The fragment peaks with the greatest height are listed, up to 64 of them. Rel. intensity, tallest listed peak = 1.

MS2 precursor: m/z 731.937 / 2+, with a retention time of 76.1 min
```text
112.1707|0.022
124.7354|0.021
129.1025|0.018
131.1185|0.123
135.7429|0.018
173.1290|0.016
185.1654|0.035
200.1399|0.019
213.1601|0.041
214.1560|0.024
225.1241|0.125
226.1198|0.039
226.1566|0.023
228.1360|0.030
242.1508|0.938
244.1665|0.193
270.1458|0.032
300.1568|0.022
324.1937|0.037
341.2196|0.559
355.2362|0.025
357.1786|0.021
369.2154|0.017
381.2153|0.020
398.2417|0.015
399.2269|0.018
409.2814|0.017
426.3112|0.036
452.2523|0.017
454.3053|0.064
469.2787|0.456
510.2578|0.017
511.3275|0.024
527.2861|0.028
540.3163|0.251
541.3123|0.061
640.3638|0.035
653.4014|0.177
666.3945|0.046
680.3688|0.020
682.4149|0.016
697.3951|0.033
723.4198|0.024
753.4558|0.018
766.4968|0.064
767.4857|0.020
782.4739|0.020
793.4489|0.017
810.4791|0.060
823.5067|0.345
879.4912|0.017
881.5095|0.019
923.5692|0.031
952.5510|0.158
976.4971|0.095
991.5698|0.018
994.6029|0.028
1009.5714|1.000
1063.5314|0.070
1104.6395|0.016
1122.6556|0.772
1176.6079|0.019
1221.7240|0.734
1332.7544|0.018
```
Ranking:
* LQVLGEGLLAPQPK (prob. 99%)
PTMs: none
Elemental formula: C67H115N17O19
Theoretical neutral mass: 1461.8555 Da
Bond coverage: 10 of 13
Precursor neutral mass: 1461.859 Da
Ion assignments:
```text
112.1707|0.022 ?
124.7354|0.021 ?
129.1025|0.018 y1-H2O
131.1185|0.123 ?
135.7429|0.018 ?
173.1290|0.016 ?
185.1654|0.035 internal VL-CO
200.1399|0.019 internal QV-CO
213.1601|0.041 internal VL
214.1560|0.024 a2
225.1241|0.125 b2-NH3
226.1198|0.039 internal PQ
226.1566|0.023 y2-H2O
228.1360|0.030 internal QV
242.1508|0.938 b2
244.1665|0.193 y2
270.1458|0.032 ?
300.1568|0.022 internal LGE
324.1937|0.037 b3-NH3
341.2196|0.559 b3
355.2362|0.025 internal GLLA
357.1786|0.021 internal LGEG
369.2154|0.017 ?
381.2153|0.020 ?
398.2417|0.015 internal QVLG
399.2269|0.018 internal VLGE
409.2814|0.017 ?
426.3112|0.036 a4
452.2523|0.017 y4-NH3
454.3053|0.064 b4
469.2787|0.456 y4
510.2578|0.017 ?
511.3275|0.024 b5
527.2861|0.028 ?
540.3163|0.251 y5
541.3123|0.061 ?
640.3638|0.035 b6
653.4014|0.177 y6
666.3945|0.046 y13-H2O 2+
680.3688|0.020 b7-NH3
682.4149|0.016 ?
697.3951|0.033 b7
723.4198|0.024 p-NH3 2+
753.4558|0.018 ?
766.4968|0.064 ?
767.4857|0.020 ?
782.4739|0.020 ?
793.4489|0.017 b8-NH3
810.4791|0.060 b8
823.5067|0.345 y8
879.4912|0.017 ?
881.5095|0.019 ?
923.5692|0.031 ?
952.5510|0.158 y9
976.4971|0.095 ?
991.5698|0.018 y10-H2O
994.6029|0.028 b10
1009.5714|1.000 y10
1063.5314|0.070 ?
1104.6395|0.016 y11-H2O
1122.6556|0.772 y11
1176.6079|0.019 ?
1221.7240|0.734 y12
1332.7544|0.018 y13-NH3
```

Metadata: Peptides were produced with trypsin as the protease. Mass spectrometer Orbitrap Fusion Lumos, fragmentation HCD.